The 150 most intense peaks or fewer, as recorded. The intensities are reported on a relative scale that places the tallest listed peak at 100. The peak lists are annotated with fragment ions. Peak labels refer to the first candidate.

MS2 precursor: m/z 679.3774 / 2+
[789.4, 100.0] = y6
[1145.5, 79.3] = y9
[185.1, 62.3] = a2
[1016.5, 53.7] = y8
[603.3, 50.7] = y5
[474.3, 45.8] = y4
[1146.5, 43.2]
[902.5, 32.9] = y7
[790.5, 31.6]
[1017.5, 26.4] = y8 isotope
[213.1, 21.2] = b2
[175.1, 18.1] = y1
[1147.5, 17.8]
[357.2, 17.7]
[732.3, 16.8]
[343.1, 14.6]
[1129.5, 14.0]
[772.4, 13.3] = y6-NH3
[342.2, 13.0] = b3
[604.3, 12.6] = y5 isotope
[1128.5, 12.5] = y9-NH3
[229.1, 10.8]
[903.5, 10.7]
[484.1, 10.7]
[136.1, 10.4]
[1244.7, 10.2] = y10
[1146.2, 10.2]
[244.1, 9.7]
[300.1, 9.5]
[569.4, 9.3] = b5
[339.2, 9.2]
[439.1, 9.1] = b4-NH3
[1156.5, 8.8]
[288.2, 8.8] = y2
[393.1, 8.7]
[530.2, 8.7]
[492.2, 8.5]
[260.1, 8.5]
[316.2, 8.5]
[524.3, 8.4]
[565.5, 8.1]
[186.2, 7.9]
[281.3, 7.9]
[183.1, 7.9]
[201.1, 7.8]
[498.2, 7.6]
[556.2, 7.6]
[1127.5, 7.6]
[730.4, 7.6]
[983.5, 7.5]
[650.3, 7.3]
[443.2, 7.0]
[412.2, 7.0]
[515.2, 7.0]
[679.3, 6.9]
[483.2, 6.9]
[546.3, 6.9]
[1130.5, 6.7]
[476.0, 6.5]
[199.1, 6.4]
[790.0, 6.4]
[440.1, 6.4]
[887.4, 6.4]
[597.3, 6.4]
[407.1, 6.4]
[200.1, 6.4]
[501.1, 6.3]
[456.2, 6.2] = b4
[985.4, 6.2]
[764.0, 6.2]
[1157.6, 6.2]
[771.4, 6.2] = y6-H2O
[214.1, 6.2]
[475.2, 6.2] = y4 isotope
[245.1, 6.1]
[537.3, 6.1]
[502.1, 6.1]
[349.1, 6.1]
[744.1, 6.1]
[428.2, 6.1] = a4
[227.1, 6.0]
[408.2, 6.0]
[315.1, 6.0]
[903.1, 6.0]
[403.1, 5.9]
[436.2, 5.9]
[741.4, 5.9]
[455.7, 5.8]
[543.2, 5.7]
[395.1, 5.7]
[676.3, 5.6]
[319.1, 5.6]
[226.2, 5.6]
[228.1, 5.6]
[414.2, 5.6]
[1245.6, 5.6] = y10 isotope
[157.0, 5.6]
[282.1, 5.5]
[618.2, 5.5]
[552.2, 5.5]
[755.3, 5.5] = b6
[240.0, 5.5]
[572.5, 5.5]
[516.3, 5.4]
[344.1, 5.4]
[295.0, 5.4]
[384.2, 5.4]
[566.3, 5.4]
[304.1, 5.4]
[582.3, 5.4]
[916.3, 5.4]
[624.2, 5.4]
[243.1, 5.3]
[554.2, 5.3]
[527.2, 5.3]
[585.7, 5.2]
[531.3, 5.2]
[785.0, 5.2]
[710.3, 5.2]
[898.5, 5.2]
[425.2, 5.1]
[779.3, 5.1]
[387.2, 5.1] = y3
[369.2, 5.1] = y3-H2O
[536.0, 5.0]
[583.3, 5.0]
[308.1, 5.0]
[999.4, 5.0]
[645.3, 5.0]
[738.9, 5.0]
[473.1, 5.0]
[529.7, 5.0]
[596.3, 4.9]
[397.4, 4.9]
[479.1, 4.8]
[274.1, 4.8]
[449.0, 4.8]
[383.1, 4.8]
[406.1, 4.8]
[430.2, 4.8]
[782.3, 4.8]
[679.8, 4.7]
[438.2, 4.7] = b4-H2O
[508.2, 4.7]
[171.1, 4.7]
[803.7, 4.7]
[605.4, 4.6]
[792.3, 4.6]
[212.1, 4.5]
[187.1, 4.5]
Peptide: IVENLWESVLR
Match probability: 99%
Other contenders: none close
Modified residues: none; Matched intensity: 42%; Protein: Phosphoenolpyruvate carboxylase (ppc, Q117S5); Residues: 34-44; Species: Trichodesmium erythraeum; Precursor neutral mass: 1356.740 Da; Order taken from the database: none

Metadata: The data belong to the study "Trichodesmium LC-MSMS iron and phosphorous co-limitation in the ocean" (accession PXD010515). The sample was sourced from Trichodesmium erythraeum IMS101. The sample: strain: IMS101. Proteins were digested with trypsin. Instrument: Orbitrap Fusion. The fragment scans are low resolution (about ±0.5 m/z).